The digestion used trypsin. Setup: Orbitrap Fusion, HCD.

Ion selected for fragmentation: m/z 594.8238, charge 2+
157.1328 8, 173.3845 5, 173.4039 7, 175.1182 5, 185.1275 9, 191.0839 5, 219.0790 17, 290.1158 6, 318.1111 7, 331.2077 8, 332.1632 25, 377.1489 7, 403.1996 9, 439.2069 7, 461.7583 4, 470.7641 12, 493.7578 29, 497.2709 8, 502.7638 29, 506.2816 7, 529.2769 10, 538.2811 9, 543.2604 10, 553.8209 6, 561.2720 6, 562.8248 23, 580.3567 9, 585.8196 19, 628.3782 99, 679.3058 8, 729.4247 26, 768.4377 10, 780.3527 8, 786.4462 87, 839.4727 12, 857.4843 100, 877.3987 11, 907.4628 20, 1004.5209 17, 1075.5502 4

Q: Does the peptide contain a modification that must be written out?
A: Yes, it carries oxidation on M3.

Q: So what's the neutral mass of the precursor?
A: Take the m/z, subtract 1.00728, multiply what remains by 2, and you get 1187.633 Da.

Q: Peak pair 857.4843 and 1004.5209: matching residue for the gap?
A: Delta = 147.0366; match: methionine (M) with oxidation (residue mass 147.0354).

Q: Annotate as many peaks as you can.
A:
175.12 → y1
331.21 → y3
628.38 → y6
729.42 → y7
786.45 → y8
857.48 → y9
1004.52 → y10
502.76 → y10^2+
1075.55 → y11
538.28 → y11^2+
185.13 → b2
332.16 → b3
403.20 → b4
561.27 → b6
768.44 → y8-H2O
839.47 → y9-H2O
470.76 → y10-CH4SO^2+
493.76 → y10-H2O^2+
506.28 → y11-CH4SO^2+
529.28 → y11-H2O^2+
497.27 → b6-CH4SO
543.26 → b6-H2O
157.13 → a2
562.82 → parent-CH4SO^2+
585.82 → parent-H2O^2+
191.08 → int AM[Oxidation]-CO
219.08 → int AM[Oxidation]
290.12 → int AM[Oxidation]A
377.15 → int M[Oxidation]AGT

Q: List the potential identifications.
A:
* LAM[Oxidation]AGTPSIGVR - 99%

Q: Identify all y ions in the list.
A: y1, y3, y6, y7, y8, y9, y10 and y11.

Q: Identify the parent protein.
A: Long-chain-fatty-acid--CoA ligase (FEAC_01680, A0A0D8FYC7), residues 340 to 351.